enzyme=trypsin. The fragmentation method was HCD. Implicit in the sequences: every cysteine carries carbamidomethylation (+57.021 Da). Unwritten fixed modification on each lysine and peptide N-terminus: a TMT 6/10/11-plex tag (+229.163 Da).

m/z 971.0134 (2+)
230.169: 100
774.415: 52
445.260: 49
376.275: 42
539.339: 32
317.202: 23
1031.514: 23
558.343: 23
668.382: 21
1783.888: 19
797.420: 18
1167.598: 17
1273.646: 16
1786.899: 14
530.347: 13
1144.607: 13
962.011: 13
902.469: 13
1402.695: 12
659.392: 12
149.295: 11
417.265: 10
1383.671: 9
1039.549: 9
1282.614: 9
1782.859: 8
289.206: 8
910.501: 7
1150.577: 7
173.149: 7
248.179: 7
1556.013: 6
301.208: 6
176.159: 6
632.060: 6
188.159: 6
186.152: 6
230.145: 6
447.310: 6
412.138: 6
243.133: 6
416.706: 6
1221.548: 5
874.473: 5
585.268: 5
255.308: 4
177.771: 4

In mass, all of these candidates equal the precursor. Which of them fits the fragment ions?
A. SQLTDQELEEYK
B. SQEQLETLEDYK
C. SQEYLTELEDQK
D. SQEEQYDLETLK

It is A, SQLTDQELEEYK. Matching the b and y ions to the spectrum gives 19 for A, 5 for B, 3 for C and 3 for D.

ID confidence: confident, 99%
Peak labels: 376.275 y1, 539.339 y2, 668.382 y3, 797.420 y4, 910.501 y5, 1039.549 y6, 1167.598 y7, 1282.614 y8, 1383.671 y9, 317.202 b1, 445.260 b2, 558.343 b3, 659.392 b4, 774.415 b5, 902.469 b6, 1031.514 b7, 1144.607 b8, 1273.646 b9, 1402.695 b10, 1150.577 y7-NH3, 289.206 a1, 417.265 a2, 530.347 a3, 962.011 p-H2O²⁺, 243.133 int. EL, 230.169 intact tag